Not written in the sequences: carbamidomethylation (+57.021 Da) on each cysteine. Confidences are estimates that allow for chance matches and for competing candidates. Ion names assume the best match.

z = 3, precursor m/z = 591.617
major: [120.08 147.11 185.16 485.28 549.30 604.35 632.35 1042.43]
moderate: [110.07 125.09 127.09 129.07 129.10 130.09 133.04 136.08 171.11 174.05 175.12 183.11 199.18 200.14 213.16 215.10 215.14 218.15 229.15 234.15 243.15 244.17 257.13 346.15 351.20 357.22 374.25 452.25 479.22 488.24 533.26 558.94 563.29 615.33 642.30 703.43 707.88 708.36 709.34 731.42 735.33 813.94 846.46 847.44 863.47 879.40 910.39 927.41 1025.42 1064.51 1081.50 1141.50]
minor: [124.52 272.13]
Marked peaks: 147.11 is y1 +K | 351.20 is y3 +GF | 452.25 is y4 +T | 549.30 is y5 +P | 709.34 is y6 +C | 927.41 is y7 +W[+31.9898] | 1042.43 is y8 +D | 1141.50 is y9 +V | 357.22 is b3 +RSI | 485.28 is b4 +Q | 243.15 is b4^2 | 632.35 is b5 +F | 731.42 is b6 +V | 846.46 is b7 +D | 1064.51 is b8 +W[+31.9898] | 129.10 is y1-18 | 130.09 is y1-17 | 910.39 is y7-17 | 1025.42 is y8-17 | 615.33 is b5-17 | 604.35 is a5 | 703.43 is a6 | 215.10 is internal VD | 120.08 is immonium F | 133.04 is immonium C(cam)
Leading candidate: RSIQFVDW[+31.9898]CPTGFK
How sure: 90%
Next best: none close
Mods: dioxidation on W8
Chemical formula: C80H117N21O23S
Theoretical neutral mass: 1771.8352 Da
Share of listed intensity explained: 64%
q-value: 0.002
Observed mass: 1771.829 Da

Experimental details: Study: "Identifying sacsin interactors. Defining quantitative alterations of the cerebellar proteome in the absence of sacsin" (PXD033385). Organisms in this study: Homo sapiens and Mus musculus. Sample conditions: strain: C57BL/6; material: cerebellum; genotype: wild type; extract: whole tissue lysate (8 M urea); method: Orbitrap Exploris 480. Cleaved with trypsin. Acquired with HCD fragmentation.